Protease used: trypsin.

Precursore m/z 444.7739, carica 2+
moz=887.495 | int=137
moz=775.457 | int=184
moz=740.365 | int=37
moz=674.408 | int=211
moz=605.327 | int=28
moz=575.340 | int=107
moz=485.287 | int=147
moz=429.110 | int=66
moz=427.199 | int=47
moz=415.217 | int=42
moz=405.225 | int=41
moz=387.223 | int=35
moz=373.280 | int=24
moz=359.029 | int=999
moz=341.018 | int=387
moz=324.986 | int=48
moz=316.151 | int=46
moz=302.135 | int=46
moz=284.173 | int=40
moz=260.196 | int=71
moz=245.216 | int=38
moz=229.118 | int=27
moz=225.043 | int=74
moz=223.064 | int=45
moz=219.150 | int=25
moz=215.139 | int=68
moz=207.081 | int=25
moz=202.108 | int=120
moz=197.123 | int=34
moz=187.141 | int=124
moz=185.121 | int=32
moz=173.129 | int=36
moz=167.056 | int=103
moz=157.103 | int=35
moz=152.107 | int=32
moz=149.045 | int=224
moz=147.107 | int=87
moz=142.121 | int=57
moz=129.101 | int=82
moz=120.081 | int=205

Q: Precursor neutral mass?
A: The m/z less the proton mass (1.00728), all multiplied by 2, is 887.533 Da.

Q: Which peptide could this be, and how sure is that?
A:
#1 LTVSDIIK (confidence 0.98)

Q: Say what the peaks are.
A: 129.10 y1-H2O; 215.14 b2; 260.20 y2; 373.28 y3; 575.34 y5; 674.41 y6; 775.46 y7

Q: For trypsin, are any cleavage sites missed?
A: Missed cleavages: none.

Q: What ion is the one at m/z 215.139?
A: m/z 215.139, ion b2, the first 2 residues (LT), charge 1+.

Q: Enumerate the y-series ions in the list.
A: y2, y3, y5, y6 and y7.